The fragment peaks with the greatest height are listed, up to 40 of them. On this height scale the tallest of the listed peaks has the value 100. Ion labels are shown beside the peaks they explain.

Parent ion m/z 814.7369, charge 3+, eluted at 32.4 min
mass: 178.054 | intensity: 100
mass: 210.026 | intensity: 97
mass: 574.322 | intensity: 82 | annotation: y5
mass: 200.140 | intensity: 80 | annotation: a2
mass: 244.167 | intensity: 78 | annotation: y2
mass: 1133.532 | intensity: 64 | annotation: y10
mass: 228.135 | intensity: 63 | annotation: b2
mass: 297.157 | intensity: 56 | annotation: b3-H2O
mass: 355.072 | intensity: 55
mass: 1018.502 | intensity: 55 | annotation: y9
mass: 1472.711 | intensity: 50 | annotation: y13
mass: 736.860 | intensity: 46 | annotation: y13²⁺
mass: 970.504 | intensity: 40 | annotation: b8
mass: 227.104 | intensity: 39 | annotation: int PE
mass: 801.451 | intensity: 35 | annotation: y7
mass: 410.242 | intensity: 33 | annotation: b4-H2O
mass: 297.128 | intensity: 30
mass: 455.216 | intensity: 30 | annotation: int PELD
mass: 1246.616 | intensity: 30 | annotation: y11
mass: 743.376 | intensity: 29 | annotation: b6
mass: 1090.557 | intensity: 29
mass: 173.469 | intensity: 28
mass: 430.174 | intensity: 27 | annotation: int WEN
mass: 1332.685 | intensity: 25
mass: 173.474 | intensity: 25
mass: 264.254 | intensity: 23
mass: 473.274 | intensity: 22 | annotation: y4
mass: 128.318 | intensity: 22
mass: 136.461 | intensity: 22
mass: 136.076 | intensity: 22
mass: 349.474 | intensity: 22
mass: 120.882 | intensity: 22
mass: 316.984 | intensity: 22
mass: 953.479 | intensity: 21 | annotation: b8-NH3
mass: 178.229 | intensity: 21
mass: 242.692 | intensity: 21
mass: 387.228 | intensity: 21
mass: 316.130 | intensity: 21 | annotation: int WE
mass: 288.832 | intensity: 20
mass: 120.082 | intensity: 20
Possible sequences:
#1 NLSIWENLPELDGC[+57.0215]NITTQPK (confidence 0.99)
Chemical formula: C106H168N28O36S; Calculated mass: 2441.1897 Da; Error: -0.3 ppm; Matched intensity: 58%; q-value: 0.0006; Species: Kuenenia stuttgartiensis

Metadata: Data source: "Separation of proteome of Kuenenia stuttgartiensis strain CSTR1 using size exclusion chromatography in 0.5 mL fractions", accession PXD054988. The sample derives from Candidatus Kuenenia stuttgartensis. Sample conditions: run type: fraction series; strain: CSTR1; material: cell extract; extract: size exclusion fraction F3 (0.5 mL); fraction: F3. The enzyme used for digestion was trypsin. Tandem mass spectra were obtained on Orbitrap Fusion by means of HCD fragmentation.